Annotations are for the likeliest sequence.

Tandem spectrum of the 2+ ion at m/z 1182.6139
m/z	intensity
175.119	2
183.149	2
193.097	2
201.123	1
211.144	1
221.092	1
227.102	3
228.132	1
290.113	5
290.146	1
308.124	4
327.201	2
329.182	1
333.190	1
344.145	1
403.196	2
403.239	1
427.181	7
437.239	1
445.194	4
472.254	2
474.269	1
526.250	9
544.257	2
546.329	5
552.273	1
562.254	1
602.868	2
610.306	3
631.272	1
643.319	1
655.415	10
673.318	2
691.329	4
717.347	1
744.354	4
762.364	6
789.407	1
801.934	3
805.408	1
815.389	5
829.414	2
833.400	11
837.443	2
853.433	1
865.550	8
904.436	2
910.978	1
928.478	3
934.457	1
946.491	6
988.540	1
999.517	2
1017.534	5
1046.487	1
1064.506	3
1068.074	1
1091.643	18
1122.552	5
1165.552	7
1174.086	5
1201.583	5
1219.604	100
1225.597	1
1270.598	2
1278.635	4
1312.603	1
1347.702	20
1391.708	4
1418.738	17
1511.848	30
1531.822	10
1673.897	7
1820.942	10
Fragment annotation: 175.119 is y1+, 201.123 is int. TV, 327.201 is int. AALA, 333.190 is y3+, 344.145 is b3+, 427.181 is b4-H2O+, 445.194 is b4+, 526.250 is b5-H2O+, 544.257 is b5+, 610.306 is y11++, 673.318 is b6-H2O+, 691.329 is b6+, 744.354 is b7-H2O+, 762.364 is b7+, 801.934 is y15++, 805.408 is a8+, 815.389 is b8-H2O+, 833.400 is b8+, 837.443 is y16++, 910.978 is y17++, 928.478 is b9-H2O+, 946.491 is b9+, 999.517 is b10-H2O+, 1017.534 is b10+, 1122.552 is y10+, 1174.086 is p-NH3++, 1201.583 is y11-H2O+, 1219.604 is y11+, 1347.702 is y12+, 1418.738 is y13+, 1531.822 is y14+, 1673.897 is y16+, 1820.942 is y17+
Top candidate: DDITVFAALAKPPTSQYVNASR
Match confidence: 0.99
Mods: none
Elemental formula: C105H166N28O34
Calculated monoisotopic mass: 2363.2121 Da
Error: +0.5 ppm
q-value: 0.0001

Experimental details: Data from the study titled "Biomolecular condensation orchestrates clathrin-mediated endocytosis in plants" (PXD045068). The sample was sourced from Arabidopsis thaliana. Sample conditions: strain: PSB-D; material: cell suspension culture. Digestion: trypsin. Spectra were acquired on Q Exactive.